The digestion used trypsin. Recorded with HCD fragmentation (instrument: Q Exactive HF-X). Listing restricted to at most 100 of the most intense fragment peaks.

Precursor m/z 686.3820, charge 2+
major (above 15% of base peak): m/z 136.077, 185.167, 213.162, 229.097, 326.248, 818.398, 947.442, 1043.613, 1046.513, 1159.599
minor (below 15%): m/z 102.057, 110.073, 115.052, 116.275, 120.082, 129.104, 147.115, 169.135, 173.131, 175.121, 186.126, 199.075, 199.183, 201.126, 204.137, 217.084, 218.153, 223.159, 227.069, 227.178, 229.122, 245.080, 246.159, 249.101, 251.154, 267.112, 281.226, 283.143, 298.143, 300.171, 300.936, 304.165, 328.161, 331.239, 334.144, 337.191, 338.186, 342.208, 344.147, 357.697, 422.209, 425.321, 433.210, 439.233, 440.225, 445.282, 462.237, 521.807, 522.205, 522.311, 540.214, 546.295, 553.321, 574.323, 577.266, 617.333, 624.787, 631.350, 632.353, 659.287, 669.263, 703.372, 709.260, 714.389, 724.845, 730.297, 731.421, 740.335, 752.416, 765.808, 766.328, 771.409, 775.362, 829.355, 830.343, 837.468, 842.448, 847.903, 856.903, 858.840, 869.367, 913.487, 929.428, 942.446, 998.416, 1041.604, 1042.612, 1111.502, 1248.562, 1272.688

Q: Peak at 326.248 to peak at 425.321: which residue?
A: Measured gap 99.073 versus residue mass 99.068: a match to valine (V).

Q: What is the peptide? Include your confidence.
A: VLIVEDEENLAK [99%]

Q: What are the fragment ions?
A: b2 at 213.162 | a2 at 185.167 | y9 at 1046.513 | y8 at 947.442 | y10 at 1159.599 | b3 at 326.248 | y7 at 818.398 | ED internal at 245.080 | y6 at 703.372 | y4 at 445.282 | LI-CO internal at 199.183 | LI internal at 227.178 | y2 at 218.153 | y8-H2O at 929.428 | y5 at 574.323 | ED-H2O internal at 227.069 | imm. E at 102.057 | y1 at 147.115 | VE internal at 229.122 | y2-NH3 at 201.126 | ED-CO internal at 217.084 | y3 at 331.239 | IVE internal at 342.208 | VED internal at 344.147 | y1-H2O at 129.104 | y11 at 1272.688 | b4 at 425.321

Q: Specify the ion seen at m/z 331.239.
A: The ion observed at m/z 331.239 is y3. It represents the last 3 residues (LAK), charge 1+.

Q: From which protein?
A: Response regulator transcription factor (KII88_01645, A0AB35FXG9, Leuconostoc gelidum), residues 4 to 15.

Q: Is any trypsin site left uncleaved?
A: No, none.

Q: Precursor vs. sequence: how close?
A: Calc. m/z 686.3719, error +14.7 ppm.